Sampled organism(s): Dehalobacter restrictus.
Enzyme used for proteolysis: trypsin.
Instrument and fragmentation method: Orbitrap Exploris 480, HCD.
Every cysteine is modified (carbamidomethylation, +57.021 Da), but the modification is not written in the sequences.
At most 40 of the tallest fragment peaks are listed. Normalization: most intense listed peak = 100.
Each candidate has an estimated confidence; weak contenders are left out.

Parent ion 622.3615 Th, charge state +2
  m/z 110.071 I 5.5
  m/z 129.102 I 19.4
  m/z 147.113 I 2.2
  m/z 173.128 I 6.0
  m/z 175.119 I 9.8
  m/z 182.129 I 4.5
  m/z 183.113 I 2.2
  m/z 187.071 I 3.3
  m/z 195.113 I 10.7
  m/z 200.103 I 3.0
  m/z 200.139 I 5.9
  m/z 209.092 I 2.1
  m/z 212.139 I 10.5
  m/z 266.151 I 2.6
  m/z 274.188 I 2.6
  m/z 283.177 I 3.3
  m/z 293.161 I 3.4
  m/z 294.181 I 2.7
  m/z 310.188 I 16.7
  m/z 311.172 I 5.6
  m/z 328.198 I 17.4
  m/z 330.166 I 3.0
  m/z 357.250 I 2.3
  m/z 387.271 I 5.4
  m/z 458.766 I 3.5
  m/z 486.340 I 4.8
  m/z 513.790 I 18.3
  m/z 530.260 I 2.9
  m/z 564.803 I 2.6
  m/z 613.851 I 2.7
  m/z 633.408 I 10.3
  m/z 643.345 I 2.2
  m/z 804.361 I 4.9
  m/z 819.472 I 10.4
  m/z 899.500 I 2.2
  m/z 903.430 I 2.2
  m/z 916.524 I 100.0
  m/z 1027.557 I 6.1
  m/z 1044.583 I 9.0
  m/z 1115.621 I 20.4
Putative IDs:
* KAQPGEFVIVR [almost certain]
Theoretical neutral mass: 1242.7085 Da
Intensity explained: 76%
Bonds covered: 9 of 10
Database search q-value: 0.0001
Protein: Sulfide/dihydroorotate dehydrogenase-like FAD/NAD-binding protein (GQ588_06905, A0A857DI46)
Measured neutral mass: 1242.708 Da
Marked peaks: y1 at 175.119; b2-H2O at 182.129; b2-NH3 at 183.113; int GE at 187.071; int AQ at 200.103; b2 at 200.139; y2 at 274.188; b3-H2O at 310.188; b3-NH3 at 311.172; b3 at 328.198; y3 at 387.271; y8²⁺ at 458.766; y4 at 486.340; y9-H2O²⁺ at 513.790; int PGEFV at 530.260; precursor-NH3²⁺ at 613.851; y5 at 633.408; int PGEFVI at 643.345; y7 at 819.472; y8-NH3 at 899.500; y8 at 916.524; y9-NH3 at 1027.557; y9 at 1044.583; y10 at 1115.621